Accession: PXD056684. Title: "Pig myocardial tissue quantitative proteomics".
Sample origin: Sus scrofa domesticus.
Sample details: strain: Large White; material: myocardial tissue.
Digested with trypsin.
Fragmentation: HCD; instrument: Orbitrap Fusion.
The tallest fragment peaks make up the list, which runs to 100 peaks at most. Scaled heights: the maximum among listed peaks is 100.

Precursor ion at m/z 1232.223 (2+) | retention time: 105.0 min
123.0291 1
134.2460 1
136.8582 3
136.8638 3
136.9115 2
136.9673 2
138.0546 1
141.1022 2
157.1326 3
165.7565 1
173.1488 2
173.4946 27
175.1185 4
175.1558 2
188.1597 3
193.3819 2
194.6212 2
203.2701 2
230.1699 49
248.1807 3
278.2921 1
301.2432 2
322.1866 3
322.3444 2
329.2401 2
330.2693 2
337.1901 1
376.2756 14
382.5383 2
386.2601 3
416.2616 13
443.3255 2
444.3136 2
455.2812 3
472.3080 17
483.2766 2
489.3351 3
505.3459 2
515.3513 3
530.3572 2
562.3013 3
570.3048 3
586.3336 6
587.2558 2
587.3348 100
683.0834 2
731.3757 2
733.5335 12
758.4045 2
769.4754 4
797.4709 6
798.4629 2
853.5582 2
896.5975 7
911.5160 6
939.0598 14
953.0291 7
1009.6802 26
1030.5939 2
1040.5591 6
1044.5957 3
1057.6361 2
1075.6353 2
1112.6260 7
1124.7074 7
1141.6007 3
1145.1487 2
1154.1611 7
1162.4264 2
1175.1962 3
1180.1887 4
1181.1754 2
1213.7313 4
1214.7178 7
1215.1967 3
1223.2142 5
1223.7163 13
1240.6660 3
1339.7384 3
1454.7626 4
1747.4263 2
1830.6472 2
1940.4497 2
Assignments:
* 230.1699 = intact tag
* 376.2756 = y1
* 444.3136 = a2
* 455.2812 = b2-NH3
* 472.3080 = b2
* 562.3013 = b8-H2O²⁺
* 570.3048 = b3-NH3
* 587.3348 = b3
* 733.5335 = y2
* 769.4754 = a5
* 797.4709 = b5
* 896.5975 = y3
* 911.5160 = b6
* 939.0598 = y12²⁺
* 1009.6802 = y4
* 1040.5591 = b7
* 1044.5957 = b14²⁺
* 1124.7074 = y5
* 1141.6007 = b8
* 1175.1962 = y14²⁺
* 1223.2142 = p-H2O²⁺
* 1223.7163 = p-NH3²⁺
* 1240.6660 = b9
* 1339.7384 = b10
* 1454.7626 = b11
Hits:
- NK[TMT6plex]DPLNETVVDLYK[TMT6plex]K[TMT6plex] [99%]
Modified residues: a TMT 6/10/11-plex tag on K2, a TMT 6/10/11-plex tag on K14 and a TMT 6/10/11-plex tag on K15
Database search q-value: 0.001
Residues whose order the peaks leave open: P4-L5